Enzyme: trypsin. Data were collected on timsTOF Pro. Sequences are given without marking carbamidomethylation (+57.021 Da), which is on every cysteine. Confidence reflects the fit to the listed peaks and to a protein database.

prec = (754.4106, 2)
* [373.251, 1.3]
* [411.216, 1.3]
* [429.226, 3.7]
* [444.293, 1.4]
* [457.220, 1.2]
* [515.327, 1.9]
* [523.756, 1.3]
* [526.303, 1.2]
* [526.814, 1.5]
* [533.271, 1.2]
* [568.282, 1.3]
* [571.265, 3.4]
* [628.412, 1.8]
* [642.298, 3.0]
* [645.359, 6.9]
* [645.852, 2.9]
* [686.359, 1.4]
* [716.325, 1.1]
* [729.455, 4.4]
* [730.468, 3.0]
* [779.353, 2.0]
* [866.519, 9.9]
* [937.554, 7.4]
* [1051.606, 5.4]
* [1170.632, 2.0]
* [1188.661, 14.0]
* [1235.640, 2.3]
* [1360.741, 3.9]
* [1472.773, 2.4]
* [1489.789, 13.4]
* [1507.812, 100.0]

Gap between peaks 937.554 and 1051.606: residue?
For a gap of 114.052, the match is asparagine (N), with residue mass 114.043.

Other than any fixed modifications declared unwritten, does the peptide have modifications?
No reportable modification.

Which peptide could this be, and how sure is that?
FATHNAHTLAAVVR
Assignment confidence: 0.99

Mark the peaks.
373.251 -> y3 | 429.226 -> a4 | 444.293 -> y4 | 457.220 -> b4 | 515.327 -> y5 | 523.756 -> b10-H2O(2+) | 526.303 -> y10(2+) | 568.282 -> b11(2+) | 571.265 -> b5 | 628.412 -> y6 | 642.298 -> b6 | 645.359 -> y12(2+) | 729.455 -> y7 | 779.353 -> b7 | 866.519 -> y8 | 937.554 -> y9 | 1051.606 -> y10 | 1170.632 -> y11-H2O | 1188.661 -> y11 | 1360.741 -> y13 | 1507.812 -> parent

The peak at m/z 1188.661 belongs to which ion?
At m/z 1188.661 the ion is y11, which denotes the last 11 residues (HNAHTLAAVVR), charge 1+.

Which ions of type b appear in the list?
b4, b5, b6, b7 and b11.

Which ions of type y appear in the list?
y3, y4, y5, y6, y7, y8, y9, y10, y11, y12 and y13.